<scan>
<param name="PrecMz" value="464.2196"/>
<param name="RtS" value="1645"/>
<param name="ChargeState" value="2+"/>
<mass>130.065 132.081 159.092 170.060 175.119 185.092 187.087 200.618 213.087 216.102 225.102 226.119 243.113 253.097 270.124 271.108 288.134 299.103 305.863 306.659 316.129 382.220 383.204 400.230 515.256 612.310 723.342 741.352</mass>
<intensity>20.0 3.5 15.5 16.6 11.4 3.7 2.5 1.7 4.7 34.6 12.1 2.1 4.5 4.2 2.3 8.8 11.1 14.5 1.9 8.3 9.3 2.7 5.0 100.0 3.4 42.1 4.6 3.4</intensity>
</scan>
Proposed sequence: WEPDPQR, 99%
Monoisotopic mass: 926.4246 Da; Matched intensity: 64%; Backbone bonds with an ion: 5 of 6; Measured neutral mass: 926.425 Da
Interpreted peaks:
mz,ion
159.092,Imm-W
175.119,y1
185.092,PD-CO internal
213.087,PD internal
226.119,PQ internal
288.134,a2
306.659,y5(2+)
316.129,b2
382.220,y3-H2O
383.204,y3-NH3
400.230,y3
515.256,y4
612.310,y5
723.342,y6-H2O
741.352,y6

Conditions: Sample from Homo sapiens. Recorded for this sample: material: cerebrospinal fluid. The digest was prepared with trypsin. Data acquired on Q Exactive HF.